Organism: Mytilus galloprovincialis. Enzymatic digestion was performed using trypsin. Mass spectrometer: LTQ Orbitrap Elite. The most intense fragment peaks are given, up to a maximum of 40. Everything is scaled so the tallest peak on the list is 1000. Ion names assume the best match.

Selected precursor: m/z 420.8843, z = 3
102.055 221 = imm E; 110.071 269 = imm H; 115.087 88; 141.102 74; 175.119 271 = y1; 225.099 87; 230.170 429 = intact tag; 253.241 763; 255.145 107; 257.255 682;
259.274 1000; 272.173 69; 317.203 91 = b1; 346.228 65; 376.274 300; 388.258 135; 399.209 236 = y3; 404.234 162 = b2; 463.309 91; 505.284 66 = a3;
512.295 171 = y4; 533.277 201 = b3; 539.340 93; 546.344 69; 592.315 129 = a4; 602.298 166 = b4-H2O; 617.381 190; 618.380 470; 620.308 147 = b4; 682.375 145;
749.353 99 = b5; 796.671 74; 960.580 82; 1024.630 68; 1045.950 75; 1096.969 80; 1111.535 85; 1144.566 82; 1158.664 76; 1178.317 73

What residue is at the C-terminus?
It is arginine (R).

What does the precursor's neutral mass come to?
Applying (m/z − 1.00728) × 3 yields 1259.631 Da.

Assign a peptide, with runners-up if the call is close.
  [+229.1629]-SSESELSHR (prob. 99%)